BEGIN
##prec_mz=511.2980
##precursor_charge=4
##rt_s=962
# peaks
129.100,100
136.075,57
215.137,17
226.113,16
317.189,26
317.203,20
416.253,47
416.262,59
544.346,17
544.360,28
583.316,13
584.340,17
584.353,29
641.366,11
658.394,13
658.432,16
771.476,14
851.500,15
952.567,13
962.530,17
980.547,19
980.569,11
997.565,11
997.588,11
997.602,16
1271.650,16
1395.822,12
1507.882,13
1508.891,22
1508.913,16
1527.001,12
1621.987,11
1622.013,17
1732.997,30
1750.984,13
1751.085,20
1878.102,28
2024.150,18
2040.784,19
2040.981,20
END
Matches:
1) YKELIERIPELNKVARA (confidence 98%)
Modified residues: none | Molecular formula: C92H156N26O26 | Matched intensity: 41% | Backbone bonds with an ion: 10 of 16 | Source protein: Transferrin receptor protein 1 (TFRC, P02786) | Organism: Homo sapiens | Neutral mass: 2041.163 Da | Order taken from the database: Y1-K2, E6-I8, P9-E10, A15-A17
Assignments:
  317.189 y3+ +ARA
  416.262 y4+ +V
  544.360 y5+ +K
  658.394 y6+ +N
  771.476 y7+ +L
  997.588 y9+ +PE
  1395.822 y12+ +ERI
  1508.891 y13+ +I
  1621.987 y14+ +L
  1750.984 y15+ +E
  584.340 y15+++
  1271.650 b10+
  641.366 y6-NH3+
  980.547 y9-NH3+
  1732.997 y15-H2O+
  136.075 imm(Y)

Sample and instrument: This one is from Homo sapiens. Note that the peptides were measured with no protease digestion. Analysis was carried out on TripleTOF 5600.